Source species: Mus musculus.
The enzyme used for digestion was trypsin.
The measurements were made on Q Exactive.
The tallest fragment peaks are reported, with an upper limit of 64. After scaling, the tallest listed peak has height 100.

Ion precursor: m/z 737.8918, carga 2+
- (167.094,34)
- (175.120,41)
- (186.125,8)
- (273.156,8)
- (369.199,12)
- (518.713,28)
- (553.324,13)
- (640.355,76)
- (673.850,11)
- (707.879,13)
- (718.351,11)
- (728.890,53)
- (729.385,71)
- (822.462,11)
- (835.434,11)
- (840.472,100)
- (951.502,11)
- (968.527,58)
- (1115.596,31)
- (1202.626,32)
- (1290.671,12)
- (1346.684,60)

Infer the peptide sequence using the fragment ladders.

Converting the precursor at m/z 737.8918 (2+) to neutral mass gives 1473.769 Da.

The y series goes from the C-terminus, and its starting value is water plus a proton (19.018):
y1 175.120: +156.102 = R
y2 369.199: +194.079 = H(+57.02)
y4 553.324: +184.125 = a gap that could be A + L/I
y5 640.355: +87.031 = S
y7 840.472: +200.117 = a gap that could be L/I + S, or T + V
y8 968.527: +128.055 = Q
y9 1115.596: +147.069 = F
y10 1202.626: +87.030 = S
y12 1346.684: +144.058 = a gap that could be G + S
From: last y ion; to: whole peptide (MH+); difference: 128.09 = K

b series (read from the N-terminus; start 1.007, a proton):
b2 186.125: +185.118 = a gap that could be G + K
b3 273.156: +87.031 = S
b(n) 835.434: +562.278 = an open gap

The complement of y 1346.684 lies 57.03 from b 186.125: G

That gives KGSSFQ{200.117}S{184.125}H(+57.02)R; these steps do not settle the rest.

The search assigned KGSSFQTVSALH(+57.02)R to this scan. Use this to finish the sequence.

The gap of 200.117 is TV, calculated 200.116.
The gap of 184.125 is AL, calculated 184.121.
Whole peptide: calculated 1473.769 Da, measured 1473.769.

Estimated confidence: 90%
Assigned peaks:
840.472: y7
640.355: y5
729.385: prec-NH3 2+
1346.684: y12
968.527: y8
728.890: prec-H2O 2+
175.120: y1
1202.626: y10
1115.596: y9
553.324: y4
369.199: y2
951.502: y8-NH3
718.351: b7-H2O
822.462: y7-H2O
835.434: b8
673.850: y12 2+
186.125: b2
273.156: b3